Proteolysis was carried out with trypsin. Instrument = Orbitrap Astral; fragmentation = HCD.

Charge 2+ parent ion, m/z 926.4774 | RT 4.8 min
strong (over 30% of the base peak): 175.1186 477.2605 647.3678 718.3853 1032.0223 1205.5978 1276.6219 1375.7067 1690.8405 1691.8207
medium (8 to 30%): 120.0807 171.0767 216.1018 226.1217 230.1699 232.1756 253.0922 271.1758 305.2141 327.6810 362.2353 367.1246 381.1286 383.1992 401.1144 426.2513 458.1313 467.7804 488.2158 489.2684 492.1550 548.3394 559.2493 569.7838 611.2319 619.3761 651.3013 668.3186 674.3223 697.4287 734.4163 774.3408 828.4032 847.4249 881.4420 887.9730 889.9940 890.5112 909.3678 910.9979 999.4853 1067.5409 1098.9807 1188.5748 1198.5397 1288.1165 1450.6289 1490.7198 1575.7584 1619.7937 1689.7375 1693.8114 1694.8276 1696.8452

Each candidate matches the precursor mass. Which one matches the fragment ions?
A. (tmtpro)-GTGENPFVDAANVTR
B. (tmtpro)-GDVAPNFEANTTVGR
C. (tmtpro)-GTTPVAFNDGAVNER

Answer: B, (tmtpro)-GDVAPNFEANTTVGR. How many b and y ions does each candidate match? 4 for A, 10 for B and 3 for C.

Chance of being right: 99%
Assignments:
120.08  imm. F
175.12  y1
305.21  intact tag
362.24  b1
477.26  b2
488.22  int(PNFE)
548.34  a3
559.25  int(PNFEA)
619.38  a4
647.37  b4
718.39  y7
847.42  y8
1188.57  b9-NH3
1205.60  b9
1276.62  y12
1375.71  y13
1490.72  y14